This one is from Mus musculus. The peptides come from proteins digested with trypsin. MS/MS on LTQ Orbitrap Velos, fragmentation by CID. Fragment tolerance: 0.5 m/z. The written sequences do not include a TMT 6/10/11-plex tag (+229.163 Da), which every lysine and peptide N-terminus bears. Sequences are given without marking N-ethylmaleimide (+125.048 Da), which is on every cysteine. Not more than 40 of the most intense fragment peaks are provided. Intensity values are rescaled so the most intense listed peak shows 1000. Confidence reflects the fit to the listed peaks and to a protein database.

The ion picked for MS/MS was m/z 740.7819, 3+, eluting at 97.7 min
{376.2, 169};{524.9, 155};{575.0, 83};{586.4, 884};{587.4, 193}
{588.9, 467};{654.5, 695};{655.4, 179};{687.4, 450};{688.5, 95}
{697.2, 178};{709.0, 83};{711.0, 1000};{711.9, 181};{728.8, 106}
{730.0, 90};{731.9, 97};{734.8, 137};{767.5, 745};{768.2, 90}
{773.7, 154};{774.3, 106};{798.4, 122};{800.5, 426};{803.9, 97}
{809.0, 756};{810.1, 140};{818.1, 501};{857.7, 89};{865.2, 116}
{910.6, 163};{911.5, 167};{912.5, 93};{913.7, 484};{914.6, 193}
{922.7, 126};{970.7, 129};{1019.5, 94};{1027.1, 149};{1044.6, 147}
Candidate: TPLQELHQMILTPIK, probability 99%
Mods: only the fixed ones; Precursor error: +5.5 ppm; Intensity explained: 77%; Residues the ladder does not order: T1-E5, P13-I14
Assignments: 711.0: b10 2+, 586.4: y3, 809.0: b12-H2O 2+, 767.5: b11 2+, 654.5: b9 2+, 818.1: b12 2+, 913.7: y6, 588.9: b8 2+, 687.4: y4, 800.5: y5, 587.4: y3 M+1, 914.6: y6 M+1, 376.2: y1, 911.5: b6, 524.9: b7 2+, 1044.6: y7, 734.8: precursor-H2O 3+, 798.4: b5, 688.5: y4 M+1, 912.5: b6 M+1, 857.7: b13-H2O 2+